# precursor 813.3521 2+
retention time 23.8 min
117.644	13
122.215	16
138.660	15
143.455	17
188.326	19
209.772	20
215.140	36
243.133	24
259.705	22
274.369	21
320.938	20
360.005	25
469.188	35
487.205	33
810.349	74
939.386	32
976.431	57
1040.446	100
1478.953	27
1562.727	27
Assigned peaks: y7 (810.349); y8 +E (939.386); y9 +T (1040.446); b2 +EL (243.133); b4 +ED (487.205); y9-CH4SO (976.431); b4-H2O (469.188); a2 (215.140)
Proposed sequence: ELEDVTESAESM[Oxidation]NR [0.90]
Mods: oxidation on M12
Cleavages seen: 5 of 13
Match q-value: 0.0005
Organism: Homo sapiens
Neutral mass: 1624.690 Da

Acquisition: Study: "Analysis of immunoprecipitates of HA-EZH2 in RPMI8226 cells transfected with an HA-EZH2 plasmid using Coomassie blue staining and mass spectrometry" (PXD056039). Taxon: Homo sapiens. The sample: strain: RPMI8226; material: myeloma cell line immunoprecipitate; genotype: transfected with HA-EZH2 plasmid; treatment: anti-HA immunoprecipitation (bait HA-EZH2); extract: anti-HA immunoprecipitate, SDS-PAGE gel band, trypsin digest. Protease: trypsin. Fragmentation by HCD; spectra measured on LTQ Orbitrap.